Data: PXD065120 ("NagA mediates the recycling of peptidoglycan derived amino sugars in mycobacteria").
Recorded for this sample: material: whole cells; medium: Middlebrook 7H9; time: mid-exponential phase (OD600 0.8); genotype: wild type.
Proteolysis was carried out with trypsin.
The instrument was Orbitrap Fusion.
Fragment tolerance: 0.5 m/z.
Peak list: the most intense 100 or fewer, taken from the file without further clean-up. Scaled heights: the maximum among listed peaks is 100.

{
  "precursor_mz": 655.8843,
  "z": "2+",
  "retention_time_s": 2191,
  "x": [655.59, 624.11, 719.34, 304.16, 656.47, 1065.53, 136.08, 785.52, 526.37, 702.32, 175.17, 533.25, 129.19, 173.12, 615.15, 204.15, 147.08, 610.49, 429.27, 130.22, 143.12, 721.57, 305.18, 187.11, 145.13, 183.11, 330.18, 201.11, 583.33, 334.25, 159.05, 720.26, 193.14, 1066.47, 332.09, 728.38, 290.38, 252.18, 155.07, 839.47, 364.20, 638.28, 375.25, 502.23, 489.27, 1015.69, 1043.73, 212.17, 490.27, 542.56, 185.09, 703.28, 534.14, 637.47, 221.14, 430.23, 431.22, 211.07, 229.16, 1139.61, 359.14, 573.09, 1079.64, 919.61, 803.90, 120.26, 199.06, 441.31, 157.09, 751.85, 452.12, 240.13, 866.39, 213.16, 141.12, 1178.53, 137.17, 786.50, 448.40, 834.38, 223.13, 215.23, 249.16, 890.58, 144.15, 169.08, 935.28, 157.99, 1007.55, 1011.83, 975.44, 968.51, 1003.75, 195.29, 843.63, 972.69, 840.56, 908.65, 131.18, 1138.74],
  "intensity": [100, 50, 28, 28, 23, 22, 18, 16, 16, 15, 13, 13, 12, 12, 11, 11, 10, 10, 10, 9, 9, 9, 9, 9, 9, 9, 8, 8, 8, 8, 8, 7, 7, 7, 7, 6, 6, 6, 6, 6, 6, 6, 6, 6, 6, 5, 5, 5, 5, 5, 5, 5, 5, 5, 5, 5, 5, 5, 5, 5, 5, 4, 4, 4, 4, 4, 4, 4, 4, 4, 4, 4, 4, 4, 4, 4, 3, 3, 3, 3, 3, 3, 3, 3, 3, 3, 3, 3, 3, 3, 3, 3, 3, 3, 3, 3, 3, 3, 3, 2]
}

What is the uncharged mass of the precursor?
Take the m/z, subtract 1.00728, multiply what remains by 2, and you get 1309.754 Da.

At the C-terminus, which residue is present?
Lysine, written K.

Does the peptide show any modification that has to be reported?
Yes, the following: oxidation on M1.

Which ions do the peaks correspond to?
{"147.08": "y1+", "187.11": "y2-NH3+", "204.15": "y2+", "304.16": "b2+", "332.09": "y4+", "375.25": "a3+", "429.27": "y5+", "502.23": "b4+", "526.37": "y6+", "583.33": "y7+", "728.38": "b6+", "785.52": "b7+", "786.50": "b7+ isotope", "890.58": "y10-H2O+", "908.65": "y10+", "1007.55": "y11+", "1079.64": "a11+"}

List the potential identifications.
M[Oxidation]RVVLLGPPGAGK [almost certain]

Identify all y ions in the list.
y1, y2, y4, y5, y6, y7, y10 and y11.

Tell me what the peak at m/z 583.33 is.
What appears at m/z 583.33 is y7+, namely the last 7 residues (GPPGAGK), charge 1+.

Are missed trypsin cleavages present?
Yes: after R2 (1 in all).